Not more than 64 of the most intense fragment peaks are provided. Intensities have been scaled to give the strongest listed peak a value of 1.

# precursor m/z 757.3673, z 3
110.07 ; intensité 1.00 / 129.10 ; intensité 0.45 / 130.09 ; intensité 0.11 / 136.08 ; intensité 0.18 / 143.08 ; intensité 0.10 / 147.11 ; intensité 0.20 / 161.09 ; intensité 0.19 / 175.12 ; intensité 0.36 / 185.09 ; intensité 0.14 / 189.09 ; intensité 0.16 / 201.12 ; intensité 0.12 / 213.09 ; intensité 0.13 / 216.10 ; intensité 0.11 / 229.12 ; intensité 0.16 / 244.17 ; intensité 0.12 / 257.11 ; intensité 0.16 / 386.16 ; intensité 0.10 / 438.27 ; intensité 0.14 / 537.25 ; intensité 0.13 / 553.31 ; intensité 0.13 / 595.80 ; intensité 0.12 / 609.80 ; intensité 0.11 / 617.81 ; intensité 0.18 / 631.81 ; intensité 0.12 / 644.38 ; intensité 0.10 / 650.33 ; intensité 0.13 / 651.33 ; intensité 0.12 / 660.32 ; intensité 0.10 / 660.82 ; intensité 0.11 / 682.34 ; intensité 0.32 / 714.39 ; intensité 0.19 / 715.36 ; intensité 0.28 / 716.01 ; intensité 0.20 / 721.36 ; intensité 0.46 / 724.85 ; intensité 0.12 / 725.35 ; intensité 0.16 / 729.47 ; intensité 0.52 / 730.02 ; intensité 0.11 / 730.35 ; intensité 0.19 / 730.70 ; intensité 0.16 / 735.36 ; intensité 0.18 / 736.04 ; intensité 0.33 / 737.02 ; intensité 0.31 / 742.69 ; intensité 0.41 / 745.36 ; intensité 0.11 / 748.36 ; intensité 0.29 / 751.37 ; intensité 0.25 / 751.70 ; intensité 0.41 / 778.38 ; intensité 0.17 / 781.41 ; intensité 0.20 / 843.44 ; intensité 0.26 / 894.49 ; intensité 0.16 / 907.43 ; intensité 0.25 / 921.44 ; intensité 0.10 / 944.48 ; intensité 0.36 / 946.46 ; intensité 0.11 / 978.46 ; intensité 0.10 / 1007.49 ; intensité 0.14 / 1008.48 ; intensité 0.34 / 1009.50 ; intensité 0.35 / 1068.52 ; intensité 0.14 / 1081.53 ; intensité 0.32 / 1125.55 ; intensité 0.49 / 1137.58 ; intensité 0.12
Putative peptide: [Delta:H(2)C(2)]-TEELNREVAGHTEQLQM[Oxidation]SR
ID confidence: 70%
Precursor neutral mass: 2269.080 Da
Fragment ions: [(175.12, "y1"), (537.25, "y4"), (650.33, "y5"), (778.38, "y6"), (907.43, "y7"), (1008.48, "y8"), (751.37, "y13(2+)"), (1007.49, "y17(2+)"), (257.11, "b2"), (386.16, "b3"), (1068.52, "b9"), (1125.55, "b10"), (631.81, "b11(2+)"), (682.34, "b12(2+)"), (714.39, "y6-CH4SO"), (843.44, "y7-CH4SO"), (944.48, "y8-CH4SO"), (229.12, "a2"), (736.04, "parent-CH4SO(3+)"), (751.70, "parent-NH3(3+)"), (110.07, "Imm-H")]

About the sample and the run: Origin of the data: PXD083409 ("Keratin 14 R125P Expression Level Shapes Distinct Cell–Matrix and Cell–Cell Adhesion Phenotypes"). The origin of the sample is Homo sapiens. Digest: trypsin. The instrument in this experiment was Q Exactive HF.